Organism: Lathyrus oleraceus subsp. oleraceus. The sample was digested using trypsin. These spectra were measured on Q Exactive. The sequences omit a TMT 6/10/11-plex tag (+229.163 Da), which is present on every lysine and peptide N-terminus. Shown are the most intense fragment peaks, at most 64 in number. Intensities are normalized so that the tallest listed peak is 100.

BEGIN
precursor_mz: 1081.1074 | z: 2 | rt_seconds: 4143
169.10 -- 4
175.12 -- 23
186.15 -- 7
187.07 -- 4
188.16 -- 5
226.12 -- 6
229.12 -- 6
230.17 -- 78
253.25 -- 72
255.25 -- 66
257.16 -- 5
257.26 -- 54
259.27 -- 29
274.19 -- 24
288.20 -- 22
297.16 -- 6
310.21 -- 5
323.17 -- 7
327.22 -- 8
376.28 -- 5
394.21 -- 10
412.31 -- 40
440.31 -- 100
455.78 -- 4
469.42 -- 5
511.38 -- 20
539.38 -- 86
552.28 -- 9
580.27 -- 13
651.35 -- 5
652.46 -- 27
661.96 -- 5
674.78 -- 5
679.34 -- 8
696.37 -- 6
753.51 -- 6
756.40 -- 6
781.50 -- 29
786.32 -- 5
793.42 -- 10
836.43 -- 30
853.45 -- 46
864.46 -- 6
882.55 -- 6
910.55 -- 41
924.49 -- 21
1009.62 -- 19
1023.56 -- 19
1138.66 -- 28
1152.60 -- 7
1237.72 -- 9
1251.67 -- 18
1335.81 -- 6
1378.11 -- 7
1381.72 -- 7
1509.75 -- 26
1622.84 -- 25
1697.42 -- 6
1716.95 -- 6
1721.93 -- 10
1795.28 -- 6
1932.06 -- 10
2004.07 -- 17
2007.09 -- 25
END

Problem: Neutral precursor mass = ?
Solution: The expression (m/z − 1.00728) × 2 evaluates to 2160.200 Da.

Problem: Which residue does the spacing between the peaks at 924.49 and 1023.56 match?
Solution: For a gap of 99.07, the match is valine (V), with residue mass 99.07.

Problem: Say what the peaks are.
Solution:
mz,ion
175.12,y1
274.19,y2
756.40,y7
853.45,y8
924.49,y9
1023.56,y10
1152.60,y11
1251.67,y12
1509.75,y14
1622.84,y15
327.22,b1
440.31,b2
539.38,b3
652.46,b4
781.50,b5
910.55,b6
1009.62,b7
1138.66,b8
1237.72,b9
257.16,y2-NH3
836.43,y8-NH3
412.31,a2
511.38,a3
753.51,a5
882.55,a6
169.10,int AP
187.07,int GE
226.12,int PQ
229.12,int EV
297.16,int PQA
323.17,int PPQ
394.21,int APPQ
580.27,int PPQAGE
230.17,tag ion

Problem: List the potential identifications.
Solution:
1. PLVIEEVEVAPPQAGEVR: 0.99

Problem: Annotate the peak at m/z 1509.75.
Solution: The ion y14 accounts for m/z 1509.75: the last 14 residues (EEVEVAPPQAGEVR), charge 1+.

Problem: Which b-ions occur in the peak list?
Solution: b1, b2, b3, b4, b5, b6, b7, b8 and b9.